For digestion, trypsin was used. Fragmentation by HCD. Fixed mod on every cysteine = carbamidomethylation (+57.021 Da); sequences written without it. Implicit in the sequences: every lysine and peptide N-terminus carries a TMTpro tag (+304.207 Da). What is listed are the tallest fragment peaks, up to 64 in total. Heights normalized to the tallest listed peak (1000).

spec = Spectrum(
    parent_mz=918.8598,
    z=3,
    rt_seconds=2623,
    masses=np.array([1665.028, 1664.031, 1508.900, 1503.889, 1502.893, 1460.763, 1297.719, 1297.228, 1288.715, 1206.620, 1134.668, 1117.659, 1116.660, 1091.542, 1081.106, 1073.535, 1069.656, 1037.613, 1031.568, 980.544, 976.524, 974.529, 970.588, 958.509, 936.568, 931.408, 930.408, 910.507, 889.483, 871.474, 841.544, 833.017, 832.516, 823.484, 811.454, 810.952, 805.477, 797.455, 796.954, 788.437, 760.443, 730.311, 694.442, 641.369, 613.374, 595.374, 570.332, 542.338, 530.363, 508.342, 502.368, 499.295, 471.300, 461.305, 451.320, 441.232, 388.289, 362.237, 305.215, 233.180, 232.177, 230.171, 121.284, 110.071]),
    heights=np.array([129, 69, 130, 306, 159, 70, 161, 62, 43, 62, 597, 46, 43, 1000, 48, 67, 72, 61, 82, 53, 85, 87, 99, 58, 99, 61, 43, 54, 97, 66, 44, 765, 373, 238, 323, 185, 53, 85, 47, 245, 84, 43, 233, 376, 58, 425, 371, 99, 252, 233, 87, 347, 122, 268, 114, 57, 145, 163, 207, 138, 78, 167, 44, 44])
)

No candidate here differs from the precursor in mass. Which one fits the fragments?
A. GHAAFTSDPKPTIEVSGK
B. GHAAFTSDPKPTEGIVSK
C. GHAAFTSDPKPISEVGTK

Choice A (GHAAFTSDPKPTIEVSGK). Matching the b and y ions to the spectrum gives 19 for A, 16 for B and 14 for C.

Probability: 99%
Peak identities:
y(1)	451.32
y(2)	508.34
y(3)	595.37
y(4)	694.44
y(5)	823.48
y(6)	936.57
y(7)	1037.61
y(8)	1134.67
y(10)	1664.03
y(10)(2+)	832.52
b(1)	362.24
b(2)	499.30
b(3)	570.33
b(4)	641.37
b(5)	788.44
b(6)	889.48
b(7)	976.52
b(8)	1091.54
b(10)(2+)	810.95
y(5)-H2O	805.48
y(8)-H2O	1116.66
b(6)-H2O	871.47
b(7)-H2O	958.51
b(8)-H2O	1073.54
a(2)	471.30
a(3)	542.34
a(4)	613.37
a(5)	760.44
internal PTIE	441.23
internal PK-CO	502.37
internal PK	530.36
internal PKPTI	841.54
internal PKPTIE	970.59
immonium H	110.07
cleaved tag	305.22
b(10)(2+) 13C	811.45
y(8)-H2O 13C	1117.66
y(10) 13C	1665.03